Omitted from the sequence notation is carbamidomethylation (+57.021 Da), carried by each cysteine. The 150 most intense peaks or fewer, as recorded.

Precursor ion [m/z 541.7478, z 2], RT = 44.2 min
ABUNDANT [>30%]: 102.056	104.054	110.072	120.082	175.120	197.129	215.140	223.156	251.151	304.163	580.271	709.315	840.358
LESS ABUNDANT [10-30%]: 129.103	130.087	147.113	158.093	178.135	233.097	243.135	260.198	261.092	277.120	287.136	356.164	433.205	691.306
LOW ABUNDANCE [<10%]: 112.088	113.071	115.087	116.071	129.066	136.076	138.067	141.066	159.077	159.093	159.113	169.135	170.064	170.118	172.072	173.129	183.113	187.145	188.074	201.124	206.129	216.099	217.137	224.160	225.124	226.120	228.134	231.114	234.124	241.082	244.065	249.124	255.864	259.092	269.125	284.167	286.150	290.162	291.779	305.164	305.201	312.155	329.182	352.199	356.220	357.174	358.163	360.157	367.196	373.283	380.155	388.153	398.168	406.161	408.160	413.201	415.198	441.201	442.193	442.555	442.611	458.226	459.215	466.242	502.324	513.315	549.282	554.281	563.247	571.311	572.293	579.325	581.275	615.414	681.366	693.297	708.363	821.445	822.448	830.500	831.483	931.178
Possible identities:
1) ELMEFEER	99%
Chemical formula: C46H71N11O17S; Monoisotopic mass: 1081.4750 Da; Mass error: +5.6 ppm; Matched intensity: 55%; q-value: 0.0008; Measured neutral mass: 1081.481 Da; Residues the ladder does not order: E1-L2
Annotated peaks: 215.140 (a2); 580.271 (y4); 840.358 (y6); 709.315 (y5); 104.054 (immonium M); 175.120 (y1); 304.163 (y2); 120.082 (immonium F); 102.056 (a1); 691.306 (y5-H2O); 243.135 (b2); 261.092 (internal ME); 433.205 (y3); 233.097 (internal ME-CO); 158.093 (y1-NH3); 287.136 (y2-NH3); 277.120 (internal EF); 356.164 (b3-H2O); 249.124 (internal EF-CO); 225.124 (b2-H2O); 415.198 (y3-H2O); 241.082 (internal EE-H2O); 408.160 (internal MEF); 286.150 (y2-H2O); 563.247 (y4-NH3); 259.092 (internal EE); 112.088 (immonium R-NH3); 406.161 (internal EFE); 388.153 (internal EFE-H2O); 581.275 (y4 M+1); 305.164 (y2 M+1)

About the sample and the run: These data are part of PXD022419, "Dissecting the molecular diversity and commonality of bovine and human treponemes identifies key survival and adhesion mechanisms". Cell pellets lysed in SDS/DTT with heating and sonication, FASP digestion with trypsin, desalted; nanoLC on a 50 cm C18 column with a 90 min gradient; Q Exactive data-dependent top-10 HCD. Recorded for this sample: organism: Treponema sp. T19; material: cell pellet. Protein cleavage by trypsin. The instrument was Q Exactive.